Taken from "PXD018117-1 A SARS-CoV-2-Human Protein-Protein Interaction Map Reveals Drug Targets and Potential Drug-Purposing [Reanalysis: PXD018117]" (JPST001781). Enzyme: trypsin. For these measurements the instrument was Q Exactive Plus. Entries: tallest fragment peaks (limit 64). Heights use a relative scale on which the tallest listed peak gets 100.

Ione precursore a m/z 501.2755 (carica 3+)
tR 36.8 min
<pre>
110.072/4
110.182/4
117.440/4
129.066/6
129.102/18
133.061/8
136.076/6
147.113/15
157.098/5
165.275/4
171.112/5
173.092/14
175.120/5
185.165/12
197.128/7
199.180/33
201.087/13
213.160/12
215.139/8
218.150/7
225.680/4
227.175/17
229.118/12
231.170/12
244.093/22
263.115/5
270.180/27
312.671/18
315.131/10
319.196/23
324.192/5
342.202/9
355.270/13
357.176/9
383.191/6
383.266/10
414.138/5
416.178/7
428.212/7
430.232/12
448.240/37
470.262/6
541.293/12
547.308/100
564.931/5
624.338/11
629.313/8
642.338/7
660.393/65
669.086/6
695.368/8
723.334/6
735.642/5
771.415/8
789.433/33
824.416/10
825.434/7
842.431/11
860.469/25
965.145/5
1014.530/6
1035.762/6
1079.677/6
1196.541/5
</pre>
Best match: LIDQATAEIVETAK
Confidence: 0.99
PTMs: none; Chemical formula: C65H112N16O24; Backbone bonds with an ion: 12 of 13; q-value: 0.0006
Peak annotations: 147.11 is y1; 218.15 is y2; 319.20 is y3; 448.24 is y4; 547.31 is y5; 660.39 is y6; 789.43 is y7; 860.47 is y8; 227.18 is b2; 342.20 is b3; 470.26 is b4; 541.29 is b5; 642.34 is b6; 842.43 is b8; 129.10 is y1-H2O; 430.23 is y4-H2O; 771.42 is y7-H2O; 629.31 is y12-H2O^2; 324.19 is b3-H2O; 624.34 is b6-H2O; 695.37 is b7-H2O; 824.42 is b8-H2O; 199.18 is a2; 173.09 is internal AT; 185.17 is internal IV-CO; 201.09 is internal AE; 213.16 is internal IV; 229.12 is internal ID; 244.09 is internal DQ; 315.13 is internal DQA; 357.18 is internal IDQ; 416.18 is internal DQAT; 428.21 is internal IDQA